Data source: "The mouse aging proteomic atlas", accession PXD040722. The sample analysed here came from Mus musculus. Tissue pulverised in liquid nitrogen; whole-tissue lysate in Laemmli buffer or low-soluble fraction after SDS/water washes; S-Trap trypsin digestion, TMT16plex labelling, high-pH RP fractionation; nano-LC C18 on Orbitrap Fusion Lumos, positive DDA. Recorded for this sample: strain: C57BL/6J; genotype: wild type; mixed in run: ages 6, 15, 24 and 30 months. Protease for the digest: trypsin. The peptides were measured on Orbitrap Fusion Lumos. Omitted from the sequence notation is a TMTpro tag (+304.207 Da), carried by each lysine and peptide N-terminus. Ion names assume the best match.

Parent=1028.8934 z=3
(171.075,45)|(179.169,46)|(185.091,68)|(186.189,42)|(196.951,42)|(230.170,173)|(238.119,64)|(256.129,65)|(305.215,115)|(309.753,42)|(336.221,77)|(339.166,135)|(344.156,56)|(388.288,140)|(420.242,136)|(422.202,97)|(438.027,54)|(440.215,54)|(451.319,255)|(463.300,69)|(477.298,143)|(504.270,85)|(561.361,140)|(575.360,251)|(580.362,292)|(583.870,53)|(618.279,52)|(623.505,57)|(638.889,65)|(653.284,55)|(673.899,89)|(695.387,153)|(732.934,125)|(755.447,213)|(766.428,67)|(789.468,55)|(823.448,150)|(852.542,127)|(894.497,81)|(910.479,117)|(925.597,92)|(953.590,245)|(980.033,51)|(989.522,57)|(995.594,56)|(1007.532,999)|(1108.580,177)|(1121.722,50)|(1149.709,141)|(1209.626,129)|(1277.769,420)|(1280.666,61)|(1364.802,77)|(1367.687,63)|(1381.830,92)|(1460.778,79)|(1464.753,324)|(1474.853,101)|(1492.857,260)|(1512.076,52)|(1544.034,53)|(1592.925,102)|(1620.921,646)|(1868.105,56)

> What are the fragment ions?
451.319 [y1 +K]; 580.362 [y2 +E]; 695.387 [y3 +D]; 766.428 [y4 +A]; 823.448 [y5 +G]; 910.479 [y6 +S]; 1007.532 [y7 +P]; 504.270 [y7++]; 1108.580 [y8 +T]; 1209.626 [y9 +T]; 1280.666 [y10 +A]; 1367.687 [y11 +S]; 1464.753 [y12 +P]; 420.242 [b1 +D]; 852.542 [b2 +K]; 953.590 [b3 +T]; 477.298 [b3++]; 1149.709 [b5 +PV]; 575.360 [b5++]; 1277.769 [b6 +Q]; 1364.802 [b7 +S]; 1492.857 [b8 +Q]; 1620.921 [b9 +Q]; 989.522 [y7-H2O]; 673.899 [b7-H2O++]; 1474.853 [b8-H2O]; 894.497 [b11-NH3++]; 980.033 [b13-H2O++]; 925.597 [a3]; 1121.722 [a5]; 1592.925 [a9]; 185.091 [int. PS]; 238.119 [int. PSA-H2O]; 256.129 [int. PSA]; 344.156 [int. QSQ]; 305.215 [tag ion]

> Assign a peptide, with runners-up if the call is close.
  DKTPVQSQQPSATTPSGADEK: secure

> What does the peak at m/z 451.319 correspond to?
The signal at m/z 451.319 is annotated y1: the last residue (K), charge 1+.

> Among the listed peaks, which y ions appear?
y1, y2, y3, y4, y5, y6, y7, y8, y9, y10, y11 and y12.

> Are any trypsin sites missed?
missed=1; after K2.